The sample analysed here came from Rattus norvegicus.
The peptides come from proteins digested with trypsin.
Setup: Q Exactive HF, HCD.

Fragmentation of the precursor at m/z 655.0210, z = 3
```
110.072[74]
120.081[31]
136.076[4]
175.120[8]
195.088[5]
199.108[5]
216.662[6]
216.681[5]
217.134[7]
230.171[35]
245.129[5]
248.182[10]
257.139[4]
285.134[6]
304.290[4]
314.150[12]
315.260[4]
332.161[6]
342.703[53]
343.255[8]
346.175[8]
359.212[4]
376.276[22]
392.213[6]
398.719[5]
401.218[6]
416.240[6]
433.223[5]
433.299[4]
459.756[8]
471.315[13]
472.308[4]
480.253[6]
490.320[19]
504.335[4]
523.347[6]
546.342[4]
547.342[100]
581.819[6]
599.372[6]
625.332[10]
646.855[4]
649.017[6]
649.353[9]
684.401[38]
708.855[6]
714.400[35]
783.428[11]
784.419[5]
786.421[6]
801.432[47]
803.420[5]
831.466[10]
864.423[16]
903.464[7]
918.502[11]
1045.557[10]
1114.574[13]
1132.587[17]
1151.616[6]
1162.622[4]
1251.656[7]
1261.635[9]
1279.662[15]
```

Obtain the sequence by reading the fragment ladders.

Precursor m/z 655.0210, charge 3+, neutral mass 1962.041 Da.

y fragments, read from the C-terminus, starting with one water and one proton (19.018):
y1 376.276: +357.258 = K(+229.16)
y2 490.320: +114.044 = N
y3 547.342: +57.022 = G
y4 684.401: +137.059 = H
y5 831.466: +147.065 = F
y6 918.502: +87.036 = S
y8 1162.622: +244.120 = a gap consistent with F + P, or L/I + M
Final y -> MH+: 800.43 = a gap, not read here

We read the b series from the N-terminus, starting from a proton (1.007):
b1 343.255: +342.248 = L/I with the terminal +229.16
b2 471.315: +128.060 = Q
b3 599.372: +128.057 = Q
b4 714.400: +115.028 = D
b5 801.432: +87.032 = S
b7 1045.557: +244.125 = a gap consistent with F + P, or L/I + M
b8 1132.587: +87.030 = S
b9 1279.662: +147.075 = F

Reading, N- to C-terminus: [+229.1629]-LQQDS[244.125]SFHGNK[+229.1629] (unresolved stretches are given as masses). Leu and Ile weigh the same, so both are written L.

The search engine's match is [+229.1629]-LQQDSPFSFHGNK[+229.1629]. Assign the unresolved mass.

PF weighs 244.121, for the gap of 244.125.
Calculated mass 1962.037 Da; observed 1962.041 Da.

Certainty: 0.99
Explained peaks: {"y1+": 376.276, "y2+": 490.320, "y3+": 547.342, "y4+": 684.401, "y4++": 342.703, "y5+": 831.466, "y5++": 416.240, "y6+": 918.502, "y6++": 459.756, "y8+": 1162.622, "y8++": 581.819, "y9++": 625.332, "b1+": 343.255, "b2+": 471.315, "b3+": 599.372, "b4+": 714.400, "b5+": 801.432, "b7+": 1045.557, "b8+": 1132.587, "b9+": 1279.662, "b10++": 708.855, "y2-H2O+": 472.308, "b5-H2O+": 783.428, "b8-H2O+": 1114.574, "b9-H2O+": 1261.635, "a1+": 315.260, "a9+": 1251.656, "precursor-H2O+++": 649.017, "HG internal": 195.088, "PF-CO internal": 217.134, "PF internal": 245.129, "FH-CO internal": 257.139, "FH internal": 285.134, "SPF-H2O internal": 314.150, "SPF internal": 332.161, "immonium H": 110.072, "immonium F": 120.081, "cleaved tag": 230.171, "precursor-H2O+++ M+1": 649.353}